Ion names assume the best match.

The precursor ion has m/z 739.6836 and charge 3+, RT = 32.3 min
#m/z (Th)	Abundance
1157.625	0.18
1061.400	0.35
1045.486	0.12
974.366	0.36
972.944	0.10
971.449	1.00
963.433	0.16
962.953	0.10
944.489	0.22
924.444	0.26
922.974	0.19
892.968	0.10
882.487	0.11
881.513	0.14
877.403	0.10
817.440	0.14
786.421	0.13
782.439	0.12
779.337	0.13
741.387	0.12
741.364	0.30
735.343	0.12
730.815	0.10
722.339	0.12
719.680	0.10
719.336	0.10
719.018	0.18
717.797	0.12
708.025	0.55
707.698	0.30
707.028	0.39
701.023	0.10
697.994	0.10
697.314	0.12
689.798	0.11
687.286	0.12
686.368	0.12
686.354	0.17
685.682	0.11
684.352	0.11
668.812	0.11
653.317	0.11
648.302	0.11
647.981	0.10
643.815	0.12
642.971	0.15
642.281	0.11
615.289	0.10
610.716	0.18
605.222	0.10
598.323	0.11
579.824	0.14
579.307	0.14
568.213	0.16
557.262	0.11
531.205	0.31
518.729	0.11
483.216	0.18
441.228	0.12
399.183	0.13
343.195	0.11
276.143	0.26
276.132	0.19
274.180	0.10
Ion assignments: 568.213 [y4] | 974.366 [y8] | 1061.400 [y9 +S] | 531.205 [y9(2+)] | 971.449 [y18(2+)] | 276.143 [b2 +KM(+15.99)] | 786.421 [b7] | 944.489 [b9 +SA] | 642.281 [y6-H3PO4] | 779.337 [y7-H3PO4] | 963.433 [y9-H3PO4] | 962.953 [y18-NH3(2+)] | 924.444 [b18-H3PO4(2+)] | 707.028 [prec-H3PO4(3+)] | 343.195 [int QLT] | 598.323 [int PQLTAS]
Possible peptides:
* KM(+15.99)PQLTASAIVSPHGDES(+79.97)PR (probable)
Theoretical neutral mass: 2216.0297 Da; Precursor error: -0.3 ppm; Intensity explained: 38%; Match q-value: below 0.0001; Organism: Homo sapiens; Measured neutral mass: 2216.029 Da; Residues whose order the peaks leave open: K1-M2, P3-A7, S8-A9, I10-V11, P13-D16, E17-R20

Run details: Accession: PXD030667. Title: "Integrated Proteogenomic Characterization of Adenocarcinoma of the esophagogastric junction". The sample was sourced from Homo sapiens. Proteolysis: trypsin. Spectra from autoflex.